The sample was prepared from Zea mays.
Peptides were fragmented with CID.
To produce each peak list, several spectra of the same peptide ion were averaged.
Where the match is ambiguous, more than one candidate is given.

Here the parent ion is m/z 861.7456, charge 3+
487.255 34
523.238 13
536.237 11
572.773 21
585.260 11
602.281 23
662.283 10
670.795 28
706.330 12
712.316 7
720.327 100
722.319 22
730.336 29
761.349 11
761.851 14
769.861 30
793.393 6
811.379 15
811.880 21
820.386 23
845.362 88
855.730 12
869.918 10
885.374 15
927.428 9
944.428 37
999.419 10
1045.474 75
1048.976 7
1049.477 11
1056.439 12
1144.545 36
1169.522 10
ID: RESYWYNGIGNVVTVDQDPNTR [very strong, 99%]
Modified residues: none
Theoretical neutral mass: 2582.2150 Da
Explained intensity: 97%
Order not fixed by the main ion series: R1-Y4, G10-N11, P19-R22
Labelled peaks:
487.255	y4
602.281	y5
730.336	y6
845.362	y7
944.428	y8
1045.474	y9
523.238	y9++
1144.545	y10
572.773	y10++
536.237	b4
722.319	b5
885.374	b6
999.419	b7
1056.439	b8
1169.522	b9
585.260	b9++
670.795	b11++
720.327	b12++
769.861	b13++
820.386	b14++
869.918	b15++
927.428	b16++
1048.976	b18++
662.283	b11-NH3++
761.349	b13-NH3++
811.379	b14-H2O++
811.880	b14-NH3++
855.730	parent-H2O+++
761.851	b13-NH3++ M+1
1049.477	b18++ M+1